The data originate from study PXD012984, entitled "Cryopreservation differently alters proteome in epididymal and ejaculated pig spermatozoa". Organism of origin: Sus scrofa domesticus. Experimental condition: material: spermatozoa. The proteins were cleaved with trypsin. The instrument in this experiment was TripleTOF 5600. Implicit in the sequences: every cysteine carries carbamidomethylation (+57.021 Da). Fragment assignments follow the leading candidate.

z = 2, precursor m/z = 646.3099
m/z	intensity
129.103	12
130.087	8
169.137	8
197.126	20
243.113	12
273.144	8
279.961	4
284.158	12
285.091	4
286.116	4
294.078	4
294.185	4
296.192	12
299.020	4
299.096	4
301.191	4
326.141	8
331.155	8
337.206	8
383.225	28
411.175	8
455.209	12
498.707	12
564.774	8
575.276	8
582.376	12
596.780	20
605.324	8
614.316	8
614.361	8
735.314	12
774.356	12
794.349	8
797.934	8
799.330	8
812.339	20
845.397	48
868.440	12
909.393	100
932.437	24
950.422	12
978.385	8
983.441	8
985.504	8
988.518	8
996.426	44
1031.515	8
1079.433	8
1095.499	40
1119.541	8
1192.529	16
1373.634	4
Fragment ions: {"812.34": "y8", "909.39": "y9 +P", "996.43": "y10 +S", "498.71": "y10++", "1095.50": "y11 +V", "1192.53": "y12 +P", "596.78": "y12++", "197.13": "b2 +VP", "296.19": "b3 +V", "383.23": "b4 +S", "564.77": "y12-CH4SO++", "169.14": "a2", "284.16": "PVS internal"}
Leading candidate: VPVSPGM[+15.9949]TGSMGR
Confidence: possible
Runners-up: VPVSPGMTGSM[+15.9949]GR, possible
Precursor neutral mass: 1290.605 Da